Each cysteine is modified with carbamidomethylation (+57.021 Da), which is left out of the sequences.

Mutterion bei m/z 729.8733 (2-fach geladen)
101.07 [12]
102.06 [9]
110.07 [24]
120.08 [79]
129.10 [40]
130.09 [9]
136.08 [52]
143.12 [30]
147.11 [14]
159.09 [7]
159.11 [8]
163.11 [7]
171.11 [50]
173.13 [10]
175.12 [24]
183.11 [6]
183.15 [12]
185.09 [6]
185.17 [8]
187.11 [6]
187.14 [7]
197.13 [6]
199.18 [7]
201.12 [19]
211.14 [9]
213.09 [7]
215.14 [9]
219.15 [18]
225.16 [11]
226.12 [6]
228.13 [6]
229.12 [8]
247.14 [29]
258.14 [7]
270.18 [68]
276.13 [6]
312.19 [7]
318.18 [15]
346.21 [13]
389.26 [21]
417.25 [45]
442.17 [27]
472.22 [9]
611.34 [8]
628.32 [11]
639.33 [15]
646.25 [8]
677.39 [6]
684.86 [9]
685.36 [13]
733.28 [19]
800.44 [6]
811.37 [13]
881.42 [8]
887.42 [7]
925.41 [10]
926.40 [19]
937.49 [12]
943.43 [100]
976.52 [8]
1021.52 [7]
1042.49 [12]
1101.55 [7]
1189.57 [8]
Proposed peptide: AVVFVPISGFHGDN [99%]
Chemical formula: C68H99N17O19
Calculated mass: 1457.7303 Da
Precursor mass error: +1.2 ppm
Intensity explained: 62%
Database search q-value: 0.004
Neutral mass: 1457.732 Da
Cleavage: one end was not made by the enzyme
Fragment assignments: 943.43 [y9]; 120.08 [immonium F]; 270.18 [b3]; 171.11 [b2]; 417.25 [b4]; 143.12 [a2]; 247.14 [internal VF]; 442.17 [y4]; 110.07 [immonium H]; 389.26 [a4]; 733.28 [y7]; 926.40 [y9-NH3]; 201.12 [internal IS]; 219.15 [internal VF-CO]; 639.33 [internal PISGFH]; 346.21 [internal VVF]; 1042.49 [y10]; 183.15 [internal PI-CO]; 173.13 [internal IS-CO]; 925.41 [y9-H2O]; 472.22 [y9 2+]; 211.14 [internal PI]; 1189.57 [y11]; 646.25 [y6]; 258.14 [internal ISG]; 197.13 [internal VP]; 183.11 [internal IS-H2O]

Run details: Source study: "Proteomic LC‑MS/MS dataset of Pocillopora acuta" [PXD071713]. Organism(s): Pocillopora acuta. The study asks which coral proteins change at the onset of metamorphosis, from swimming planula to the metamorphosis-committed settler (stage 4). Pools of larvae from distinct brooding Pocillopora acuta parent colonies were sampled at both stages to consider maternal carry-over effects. Conditions of this sample: material: whole larvae (pool of 10); time: stage 4 settler. The protease used was trypsin. For these measurements the instrument was Q Exactive HF and fragmentation was done by HCD.